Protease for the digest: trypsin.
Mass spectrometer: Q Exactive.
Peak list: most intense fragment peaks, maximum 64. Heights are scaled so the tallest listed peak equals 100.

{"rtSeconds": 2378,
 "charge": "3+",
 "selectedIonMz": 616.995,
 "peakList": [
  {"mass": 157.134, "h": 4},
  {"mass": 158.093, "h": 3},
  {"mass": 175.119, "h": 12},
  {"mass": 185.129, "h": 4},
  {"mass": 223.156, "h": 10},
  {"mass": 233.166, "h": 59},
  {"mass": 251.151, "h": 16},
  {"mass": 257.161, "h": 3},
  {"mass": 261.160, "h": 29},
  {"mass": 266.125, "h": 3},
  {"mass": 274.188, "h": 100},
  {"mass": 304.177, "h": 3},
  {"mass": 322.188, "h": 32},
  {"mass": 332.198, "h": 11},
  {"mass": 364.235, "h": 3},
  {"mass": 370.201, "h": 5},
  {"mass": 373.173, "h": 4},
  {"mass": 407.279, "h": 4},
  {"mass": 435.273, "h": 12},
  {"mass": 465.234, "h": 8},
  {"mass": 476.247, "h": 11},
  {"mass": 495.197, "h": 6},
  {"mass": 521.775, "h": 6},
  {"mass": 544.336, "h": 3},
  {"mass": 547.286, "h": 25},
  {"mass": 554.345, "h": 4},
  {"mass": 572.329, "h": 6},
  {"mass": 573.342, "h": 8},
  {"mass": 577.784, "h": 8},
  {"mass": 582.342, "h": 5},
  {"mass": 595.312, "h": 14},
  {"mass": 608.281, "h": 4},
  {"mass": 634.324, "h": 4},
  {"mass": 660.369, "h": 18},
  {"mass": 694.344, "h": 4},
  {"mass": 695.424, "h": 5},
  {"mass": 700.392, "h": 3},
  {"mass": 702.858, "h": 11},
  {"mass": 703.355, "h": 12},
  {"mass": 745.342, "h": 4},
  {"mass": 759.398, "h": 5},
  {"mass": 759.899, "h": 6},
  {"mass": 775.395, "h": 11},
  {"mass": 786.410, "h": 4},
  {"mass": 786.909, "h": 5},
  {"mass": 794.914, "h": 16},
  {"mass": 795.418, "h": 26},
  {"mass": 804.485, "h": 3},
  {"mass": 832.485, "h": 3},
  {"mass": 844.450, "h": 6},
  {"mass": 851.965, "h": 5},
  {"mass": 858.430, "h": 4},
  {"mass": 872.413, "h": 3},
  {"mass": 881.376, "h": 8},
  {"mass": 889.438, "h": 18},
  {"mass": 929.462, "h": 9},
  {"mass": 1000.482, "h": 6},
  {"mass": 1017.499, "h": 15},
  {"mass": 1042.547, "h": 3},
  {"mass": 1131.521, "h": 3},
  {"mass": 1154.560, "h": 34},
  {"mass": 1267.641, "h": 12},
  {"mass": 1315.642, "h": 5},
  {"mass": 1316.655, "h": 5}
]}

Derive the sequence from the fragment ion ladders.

Taking the precursor at m/z 616.995 with its charge of 3+, we get a neutral mass of 1847.963 Da.

y ions, from the C-terminus, starting at water plus a proton (19.018):
y1 175.119: +156.101 = R
y2 274.188: +99.069 = V
y4 476.247: +202.059 = a gap, perhaps A + M, or D + S
y5 547.286: +71.039 = A
y6 660.369: +113.083 = L/I
y7 775.395: +115.026 = D
y8 889.438: +114.043 = N
y9 1017.499: +128.061 = Q
y10 1154.560: +137.061 = H
y11 1267.641: +113.081 = L/I
Last y ion to MH+: 581.33 = a gap that this step does not resolve

Take a proton (1.007) as the start and read the b series from the N-terminus:
b2 261.160: +260.153 = a gap, perhaps F + L/I
b3 332.198: +71.038 = A
b5 582.342: +250.144 = a gap, perhaps H + L/I
b6 695.424: +113.082 = L/I
b7 832.485: +137.061 = H

Combined: [260.153]A[250.144]LHQNDLA[202.059]VR. These steps give only the mass of each gap. I and L are not distinguished.

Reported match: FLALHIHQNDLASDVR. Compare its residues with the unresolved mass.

- FL: calculated 260.152, observed 260.153
- LH: calculated 250.143, observed 250.144
- SD: calculated 202.059, observed 202.059
Whole peptide: calculated 1847.964 Da, measured 1847.963.

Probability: 99%
Labelled peaks: y1+ 175.12, y2+ 274.19, y4+ 476.25, y5+ 547.29, y6+ 660.37, y7+ 775.40, y8+ 889.44, y9+ 1017.50, y10+ 1154.56, y10++ 577.78, y11+ 1267.64, y11++ 634.32, y12++ 702.86, y13++ 759.40, y14++ 794.91, b2+ 261.16, b3+ 332.20, b5+ 582.34, b6+ 695.42, b7+ 832.49, b10++ 595.31, y1-NH3+ 158.09, y2-NH3+ 257.16, y8-NH3+ 872.41, y12-NH3++ 694.34, a2+ 233.17, a5+ 554.35, a7+ 804.49, LA-CO internal 157.13, LA internal 185.13, LH-CO internal 223.16, LH internal 251.15, HQ internal 266.13, ALH internal 322.19, LHI internal 364.24, ASDV internal 373.17, LALH internal 435.27, HQND internal 495.20, y12++ M+1 703.36, y13++ M+1 759.90, y14++ M+1 795.42